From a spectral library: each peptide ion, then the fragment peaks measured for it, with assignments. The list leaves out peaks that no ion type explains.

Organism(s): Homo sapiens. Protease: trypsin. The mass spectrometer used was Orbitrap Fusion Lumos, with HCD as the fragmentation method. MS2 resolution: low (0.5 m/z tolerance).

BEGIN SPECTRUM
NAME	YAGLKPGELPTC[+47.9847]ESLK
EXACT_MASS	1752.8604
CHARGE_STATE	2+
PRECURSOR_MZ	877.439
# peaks
147.1=35% [y(1)+]
207.1=8% [a(2)+]
235.1=17% [b(2)+]
242.2=16% [y(2)-H2O+]
260.2=17% [y(2)+]
292.1=67% [b(3)+]
329.2=5% [y(3)-H2O+]
347.2=100% [y(3)+]
377.2=54% [a(4)+]
405.2=30% [b(4)+]
406.2=10% [b(4)+ isotope]
458.2=8% [y(4)-H2O+]
476.3=29% [y(4)+]
477.2=7% [y(4)+ isotope]
525.3=27% [y(9)-H2O++]
533.3=14% [b(5)+]
627.3=15% [y(5)+]
675.5=5% [y(12)++]
728.3=7% [y(6)+]
807.3=9% [y(7)-H2O+]
816.4=13% [b(8)+]
825.4=81% [y(7)+]
826.3=42% [y(7)+ isotope]
868.5=5% [prec-H2O++]
901.5=8% [a(9)+]
929.5=49% [b(9)+]
930.5=36% [b(9)+ isotope]
938.4=18% [y(8)+]
939.5=10% [y(8)+ isotope]
1127.6=7% [b(11)+]
1203.5=6% [y(11)-H2O+]
1221.6=45% [y(11)+]
1222.6=40% [y(11)+ isotope]
1349.6=8% [y(12)+]
1350.6=8% [y(12)+ isotope]
END SPECTRUM
Chance of being right: 90%

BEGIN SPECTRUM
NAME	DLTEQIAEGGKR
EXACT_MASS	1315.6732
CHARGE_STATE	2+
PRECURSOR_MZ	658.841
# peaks
175.1=24% [y(1)+]
201.1=82% [a(2)+]
229.1=47% [b(2)+]
312.1=29% [b(3)-H2O+]
330.1=27% [b(3)+]
360.2=8% [y(3)+]
399.2=10% [y(4)-H2O+]
417.2=48% [y(4)+]
418.2=8% [y(4)+ isotope]
441.1=21% [b(4)-H2O+]
459.1=12% [b(4)+]
494.4=19% [y(9)++]
528.2=15% [y(5)-H2O+]
545.0=41% [y(10)++]
569.2=11% [b(5)-H2O+]
587.2=16% [b(5)+]
600.3=7% [y(6)-NH3+]
601.3=8% [y(11)++]
617.3=100% [y(6)+]
618.3=31% [y(6)+ isotope]
650.0=19% [prec-H2O++]
700.3=6% [b(6)+]
730.4=65% [y(7)+]
731.3=25% [y(7)+ isotope]
841.5=11% [y(8)-NH3+]
842.3=7% [y(8)-NH3+ isotope]
858.4=60% [y(8)+]
859.4=27% [y(8)+ isotope]
970.4=7% [y(9)-NH3+]
987.5=52% [y(9)+]
988.5=26% [y(9)+ isotope]
1088.5=42% [y(10)+]
1089.5=25% [y(10)+ isotope]
END SPECTRUM
Chance of being right: 99%